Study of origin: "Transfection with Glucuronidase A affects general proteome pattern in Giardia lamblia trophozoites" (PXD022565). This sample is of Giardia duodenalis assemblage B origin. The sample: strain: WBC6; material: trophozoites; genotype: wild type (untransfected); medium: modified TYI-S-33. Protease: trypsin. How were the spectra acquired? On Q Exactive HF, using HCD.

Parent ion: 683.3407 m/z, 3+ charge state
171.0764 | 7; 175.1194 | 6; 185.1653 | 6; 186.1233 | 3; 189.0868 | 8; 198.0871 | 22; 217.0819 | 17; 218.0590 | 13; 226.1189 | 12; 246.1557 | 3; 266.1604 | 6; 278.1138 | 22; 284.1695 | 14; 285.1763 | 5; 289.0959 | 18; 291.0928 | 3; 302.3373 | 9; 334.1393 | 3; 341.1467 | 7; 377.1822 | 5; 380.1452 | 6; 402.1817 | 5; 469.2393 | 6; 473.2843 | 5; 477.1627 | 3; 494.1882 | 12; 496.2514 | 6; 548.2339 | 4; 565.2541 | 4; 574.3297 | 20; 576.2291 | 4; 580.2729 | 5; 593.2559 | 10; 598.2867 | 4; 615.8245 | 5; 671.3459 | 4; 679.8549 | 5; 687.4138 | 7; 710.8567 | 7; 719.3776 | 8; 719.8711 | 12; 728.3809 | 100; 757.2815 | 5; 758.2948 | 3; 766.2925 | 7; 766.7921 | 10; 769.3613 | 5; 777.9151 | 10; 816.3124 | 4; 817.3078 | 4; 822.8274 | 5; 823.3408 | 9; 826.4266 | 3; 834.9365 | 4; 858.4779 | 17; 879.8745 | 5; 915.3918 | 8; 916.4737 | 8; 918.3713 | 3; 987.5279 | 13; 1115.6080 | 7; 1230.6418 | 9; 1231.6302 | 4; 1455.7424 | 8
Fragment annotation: 175.1194 [y(1)+ +R], 246.1557 [y(2)+ +A], 473.2843 [y(4)+ +NL], 574.3297 [y(5)+ +T], 687.4138 [y(6)+ +I], 858.4779 [y(8)+ +GN], 987.5279 [y(9)+ +E], 1115.6080 [y(10)+ +K], 1230.6418 [y(11)+ +D], 615.8245 [y(11)++], 679.8549 [y(12)++ +Q], 1455.7424 [y(13)+ +P], 728.3809 [y(13)++], 777.9151 [y(14)++ +V], 834.9365 [y(15)++ +N], 916.4737 [y(16)++ +Y], 217.0819 [b(2)+ +TD], 380.1452 [b(3)+ +Y], 494.1882 [b(4)+ +N], 593.2559 [b(5)+ +V], 671.3459 [y(12)-NH3++], 719.3776 [y(13)-H2O++], 719.8711 [y(13)-NH3++], 826.4266 [y(15)-NH3++], 477.1627 [b(4)-NH3+], 576.2291 [b(5)-NH3+], 915.3918 [b(8)-H2O+], 189.0868 [a(2)+], 226.1189 [PQ internal], 278.1138 [YN internal], 341.1467 [PQD internal], 377.1822 [YNV internal], 469.2393 [PQDK internal], 598.2867 [PQDKE internal]
Putative IDs:
1. TDYNVPQDKEGNITNLAR (prob. 99%)
Modified residues: none; Molecular formula: C86H138N26O32; Calculated monoisotopic mass: 2046.9970 Da; Precursor mass error: +1.6 ppm; Cleavages seen: 14 of 17; Species: Giardia duodenalis; Neutral mass: 2047.000 Da; Order not shown by the fragments: T1-D2, G11-N12, N15-L16
Apparently also in the isolation window: GC[Carbamidomethyl]ALLGMEC[Carbamidomethyl]HVC[Carbamidomethyl]C[Carbamidomethyl]PDHK, 3+, precursor 681.95. Ions: 218.0590 [b(2)+], 284.1695 [y(2)+], 289.0959 [b(3)+], 402.1817 [b(4)+], 496.2514 [y(4)+], 816.3124 [y(6)+]